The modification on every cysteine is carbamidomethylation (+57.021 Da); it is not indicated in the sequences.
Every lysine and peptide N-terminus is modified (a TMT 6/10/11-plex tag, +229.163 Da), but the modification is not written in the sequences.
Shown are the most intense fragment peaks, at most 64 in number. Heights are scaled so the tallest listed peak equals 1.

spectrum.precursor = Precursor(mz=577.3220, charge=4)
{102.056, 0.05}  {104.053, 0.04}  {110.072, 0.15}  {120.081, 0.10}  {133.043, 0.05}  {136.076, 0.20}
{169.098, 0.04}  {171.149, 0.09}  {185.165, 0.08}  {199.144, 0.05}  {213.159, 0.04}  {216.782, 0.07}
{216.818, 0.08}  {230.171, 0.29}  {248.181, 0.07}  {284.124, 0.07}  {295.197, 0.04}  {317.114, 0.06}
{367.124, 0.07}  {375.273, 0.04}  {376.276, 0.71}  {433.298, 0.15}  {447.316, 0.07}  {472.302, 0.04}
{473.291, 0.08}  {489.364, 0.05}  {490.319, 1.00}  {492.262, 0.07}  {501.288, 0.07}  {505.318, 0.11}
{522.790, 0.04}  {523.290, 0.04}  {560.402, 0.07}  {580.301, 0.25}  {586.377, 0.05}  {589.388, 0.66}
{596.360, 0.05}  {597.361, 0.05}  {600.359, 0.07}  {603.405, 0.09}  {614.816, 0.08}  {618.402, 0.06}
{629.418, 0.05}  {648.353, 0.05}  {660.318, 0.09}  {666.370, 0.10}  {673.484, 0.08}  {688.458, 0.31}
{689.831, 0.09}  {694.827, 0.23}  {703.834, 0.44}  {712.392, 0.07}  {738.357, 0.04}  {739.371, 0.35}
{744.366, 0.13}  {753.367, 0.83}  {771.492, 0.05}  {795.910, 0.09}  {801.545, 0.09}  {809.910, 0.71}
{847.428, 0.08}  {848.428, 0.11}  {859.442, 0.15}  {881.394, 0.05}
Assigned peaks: {"y1 +K": 376.276, "y2 +N": 490.319, "y3 +V": 589.388, "y3²⁺": 295.197, "y4 +V": 688.458, "y5 +I": 801.545, "b2 +FD": 492.262, "b7²⁺": 522.790, "b8²⁺ +D": 580.301, "b9²⁺ +C": 660.318, "b10²⁺ +S": 703.834, "b11²⁺ +V": 753.367, "b12²⁺ +I": 809.910, "b13²⁺ +V": 859.442, "y2-NH3": 473.291, "b10-H2O²⁺": 694.827, "b11-H2O²⁺": 744.366, "VV-CO internal": 171.149, "VI-CO internal": 185.165, "VV internal": 199.144, "VI internal": 213.159, "E immonium": 102.056, "F immonium": 120.081, "C(cam) immonium": 133.043, "tag ion": 230.171, "b7²⁺+i": 523.290}
Possible sequences:
  FDAERPVDCSVIVVNK [99%]
PTMs: only the fixed ones; Mass error: +3.6 ppm; Explained intensity: 68%; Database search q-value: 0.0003; Protein match: Nuclear receptor coactivator 5 (Ncoa5, A0A8I6AHM9); Location: 199-214; Protein's organism: Rattus norvegicus; Neutral mass: 2305.259 Da; Stretches of unproven order: F1-D2, A3-V7

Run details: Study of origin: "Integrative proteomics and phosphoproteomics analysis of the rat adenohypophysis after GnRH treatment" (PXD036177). The origin of the sample is Rattus norvegicus. Conditions of this sample: material: adenohypophysis; multiplexed conditions: negative control and GnRH (gonadorelin) treated. Enzyme: trypsin. Note that the data were acquired on Q Exactive HF with HCD fragmentation.